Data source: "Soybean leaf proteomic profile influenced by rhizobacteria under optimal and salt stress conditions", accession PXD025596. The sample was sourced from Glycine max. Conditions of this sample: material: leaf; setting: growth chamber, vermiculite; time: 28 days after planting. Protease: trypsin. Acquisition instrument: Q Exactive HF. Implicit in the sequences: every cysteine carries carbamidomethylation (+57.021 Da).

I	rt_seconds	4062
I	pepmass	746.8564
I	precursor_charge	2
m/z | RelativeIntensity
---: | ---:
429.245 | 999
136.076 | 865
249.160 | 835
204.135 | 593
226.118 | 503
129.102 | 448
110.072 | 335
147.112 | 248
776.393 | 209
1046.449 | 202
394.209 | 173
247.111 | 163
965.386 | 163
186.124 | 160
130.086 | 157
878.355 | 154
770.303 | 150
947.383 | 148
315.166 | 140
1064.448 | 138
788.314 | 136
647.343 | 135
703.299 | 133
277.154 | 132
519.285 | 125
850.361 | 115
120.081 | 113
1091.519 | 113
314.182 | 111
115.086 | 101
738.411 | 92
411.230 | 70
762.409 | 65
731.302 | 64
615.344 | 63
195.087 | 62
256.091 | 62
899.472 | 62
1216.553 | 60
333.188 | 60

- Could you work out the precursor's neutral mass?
  The calculation (m/z − 1.00728) × 2 returns 1491.698 Da.

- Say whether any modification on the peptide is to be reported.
  No modification to report.

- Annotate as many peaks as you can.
  147.112 -> y1; 204.135 -> y2; 429.245 -> y4; 615.344 -> y6; 762.409 -> y7; 899.472 -> y8; 1216.553 -> y11; 277.154 -> b2; 731.302 -> b6; 878.355 -> b7; 965.386 -> b8; 1064.448 -> b9; 129.102 -> y1-H2O; 130.086 -> y1-NH3; 186.124 -> y2-H2O; 314.182 -> y3-H2O; 315.166 -> y3-NH3; 947.383 -> b8-H2O; 1046.449 -> b9-H2O; 249.160 -> a2; 703.299 -> a6; 226.118 -> int(PQ); 110.072 -> immonium H; 120.081 -> immonium F; 136.076 -> immonium Y

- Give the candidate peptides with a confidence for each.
  YIDSDHFSVPQGK
Estimated probability: 0.99
Other possibilities: n/a